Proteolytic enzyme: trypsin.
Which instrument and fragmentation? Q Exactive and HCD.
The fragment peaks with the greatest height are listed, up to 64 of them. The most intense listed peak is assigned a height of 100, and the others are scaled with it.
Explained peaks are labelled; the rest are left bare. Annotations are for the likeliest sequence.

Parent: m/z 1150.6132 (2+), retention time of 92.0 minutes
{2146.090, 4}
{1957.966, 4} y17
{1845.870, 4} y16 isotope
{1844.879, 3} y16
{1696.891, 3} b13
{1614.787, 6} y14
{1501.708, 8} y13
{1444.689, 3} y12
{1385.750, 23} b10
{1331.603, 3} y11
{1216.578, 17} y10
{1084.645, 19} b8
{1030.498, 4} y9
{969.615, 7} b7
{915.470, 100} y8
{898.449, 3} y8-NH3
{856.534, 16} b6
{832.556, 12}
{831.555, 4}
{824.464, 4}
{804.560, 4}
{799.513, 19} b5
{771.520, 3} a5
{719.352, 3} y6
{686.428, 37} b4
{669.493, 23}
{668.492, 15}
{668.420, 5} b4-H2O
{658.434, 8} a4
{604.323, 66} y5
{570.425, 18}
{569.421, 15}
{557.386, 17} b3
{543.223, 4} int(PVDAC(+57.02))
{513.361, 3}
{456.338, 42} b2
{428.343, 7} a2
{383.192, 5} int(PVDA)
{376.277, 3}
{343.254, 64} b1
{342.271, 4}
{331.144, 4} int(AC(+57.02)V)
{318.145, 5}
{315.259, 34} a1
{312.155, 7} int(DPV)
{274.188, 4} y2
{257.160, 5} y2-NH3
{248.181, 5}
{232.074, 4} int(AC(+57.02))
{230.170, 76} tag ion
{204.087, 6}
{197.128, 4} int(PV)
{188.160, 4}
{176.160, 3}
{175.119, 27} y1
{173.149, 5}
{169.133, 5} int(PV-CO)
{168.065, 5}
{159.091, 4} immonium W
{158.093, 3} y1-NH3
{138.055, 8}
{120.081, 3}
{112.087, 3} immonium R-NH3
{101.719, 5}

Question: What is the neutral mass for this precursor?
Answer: M = (m/z − 1.00728) × 2 = 2299.212 Da.

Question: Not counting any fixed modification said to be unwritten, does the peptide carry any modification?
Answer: Yes, as follows: a TMT 6/10/11-plex tag on the N-terminus and carbamidomethylation on C15.

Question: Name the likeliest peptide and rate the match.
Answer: {"(+229.16)-ILTELGLDWDPVDAC(+57.02)VVR": "99%"}

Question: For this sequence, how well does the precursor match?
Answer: The error is +1.5 ppm, given a calculated m/z of 1150.6115.

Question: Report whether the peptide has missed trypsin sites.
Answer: Missed sites: 0.

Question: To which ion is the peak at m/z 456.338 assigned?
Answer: Assignment for m/z 456.338: b2, i.e. the first 2 residues (IL), charge 1+.

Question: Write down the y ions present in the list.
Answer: y1, y2, y5, y6, y8, y9, y10, y11, y12, y13, y14, y16 and y17.